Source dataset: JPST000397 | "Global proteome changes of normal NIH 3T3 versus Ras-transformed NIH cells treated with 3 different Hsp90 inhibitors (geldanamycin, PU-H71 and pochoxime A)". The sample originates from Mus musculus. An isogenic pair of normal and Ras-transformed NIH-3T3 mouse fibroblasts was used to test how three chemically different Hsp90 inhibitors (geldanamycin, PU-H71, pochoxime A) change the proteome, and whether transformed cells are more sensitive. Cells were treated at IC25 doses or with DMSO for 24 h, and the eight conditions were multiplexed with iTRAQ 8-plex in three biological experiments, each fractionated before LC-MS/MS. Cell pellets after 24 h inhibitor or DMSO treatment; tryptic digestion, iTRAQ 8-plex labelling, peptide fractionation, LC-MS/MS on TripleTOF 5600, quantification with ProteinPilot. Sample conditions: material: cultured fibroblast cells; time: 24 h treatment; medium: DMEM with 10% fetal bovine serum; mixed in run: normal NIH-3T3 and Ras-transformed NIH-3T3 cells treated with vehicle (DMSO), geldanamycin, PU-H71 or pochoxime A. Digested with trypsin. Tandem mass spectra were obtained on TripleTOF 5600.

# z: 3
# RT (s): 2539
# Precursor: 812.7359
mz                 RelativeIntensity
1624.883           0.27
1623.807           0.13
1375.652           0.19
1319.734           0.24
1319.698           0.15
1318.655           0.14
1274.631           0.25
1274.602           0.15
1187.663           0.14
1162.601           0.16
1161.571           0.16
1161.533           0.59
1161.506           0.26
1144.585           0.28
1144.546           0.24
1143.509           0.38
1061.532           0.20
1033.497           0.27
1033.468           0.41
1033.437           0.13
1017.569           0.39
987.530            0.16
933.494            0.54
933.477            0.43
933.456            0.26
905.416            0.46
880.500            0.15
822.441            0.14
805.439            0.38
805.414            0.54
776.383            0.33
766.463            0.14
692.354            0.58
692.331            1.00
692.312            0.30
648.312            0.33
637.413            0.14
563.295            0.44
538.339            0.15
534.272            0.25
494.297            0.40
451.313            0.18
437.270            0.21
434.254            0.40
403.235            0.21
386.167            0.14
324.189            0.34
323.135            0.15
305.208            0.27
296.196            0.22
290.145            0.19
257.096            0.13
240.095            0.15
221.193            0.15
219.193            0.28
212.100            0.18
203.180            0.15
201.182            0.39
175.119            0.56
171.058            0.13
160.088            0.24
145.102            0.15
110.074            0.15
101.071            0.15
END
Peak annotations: 175.119 y1 +R | 290.145 y2 +D | 403.235 y3 +L | 534.272 y4 +M | 648.312 y5 +N | 776.383 y6 +Q | 905.416 y7 +E | 1033.468 y8 +Q | 1161.533 y9 +Q | 1274.602 y10 +L | 1375.652 y11 +T | 434.254 b1 +(itraq8)-E | 563.295 b2 +E | 692.331 b3 +E | 805.414 b4 +L | 933.477 b5 +Q | 1061.532 b6 +Q | 1162.601 b7 +T | 1143.509 y9-H2O | 1144.585 b7-H2O | 386.167 internal-QQE | 101.071 immonium Q
Peptide matches:
1. (itraq8)-EEELQQTLQQEQNMLDR - 0.99
Calculated mass: 2435.1905 Da; Mass error: -1.9 ppm; Share of listed intensity explained: 45%; Bond coverage: 16 of 16; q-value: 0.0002; From protein: Plectin (Plec, Q9QXS1); Location: 2207-2223; Species: Mus musculus; Order not fixed by the main ion series: none